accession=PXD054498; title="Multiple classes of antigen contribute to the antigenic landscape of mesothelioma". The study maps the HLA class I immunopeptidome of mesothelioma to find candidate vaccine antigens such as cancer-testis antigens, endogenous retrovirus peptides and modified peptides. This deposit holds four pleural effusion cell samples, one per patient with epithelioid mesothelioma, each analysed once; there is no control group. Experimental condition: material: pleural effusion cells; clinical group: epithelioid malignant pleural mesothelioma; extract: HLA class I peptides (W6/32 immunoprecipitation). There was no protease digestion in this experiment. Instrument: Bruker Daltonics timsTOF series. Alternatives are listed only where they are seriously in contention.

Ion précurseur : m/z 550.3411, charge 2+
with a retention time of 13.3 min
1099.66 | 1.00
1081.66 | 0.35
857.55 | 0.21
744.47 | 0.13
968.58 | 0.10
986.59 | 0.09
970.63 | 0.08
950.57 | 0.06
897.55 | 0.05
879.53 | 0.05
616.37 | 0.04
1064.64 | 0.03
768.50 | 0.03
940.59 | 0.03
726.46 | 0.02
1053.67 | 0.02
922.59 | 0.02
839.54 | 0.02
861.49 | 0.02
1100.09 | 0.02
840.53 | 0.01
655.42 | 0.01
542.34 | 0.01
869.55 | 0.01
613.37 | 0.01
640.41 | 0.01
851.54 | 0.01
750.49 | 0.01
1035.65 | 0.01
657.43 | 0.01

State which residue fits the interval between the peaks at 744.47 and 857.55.
With a residue mass of 113.08, leucine or isoleucine (L/I) matches the gap of 113.08.

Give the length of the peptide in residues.
Residues: 9.

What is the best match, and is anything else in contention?
ELLKRKEAL
Reliability: near certain, 99%

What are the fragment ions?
{"y5": 616.37, "y6 +K": 744.47, "y7 +L": 857.55, "y8 +L": 970.63, "b5": 640.41, "b6 +K": 768.50, "b7 +E": 897.55, "b8 +A": 968.58, "y6-H2O": 726.46, "y7-H2O": 839.54, "y7-NH3": 840.53, "b6-H2O": 750.49, "b7-H2O": 879.53, "b8-H2O": 950.57, "a7": 869.55, "a8": 940.59, "int KRKE": 542.34}

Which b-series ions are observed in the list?
b5, b6, b7 and b8.

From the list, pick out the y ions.
y5, y6, y7 and y8.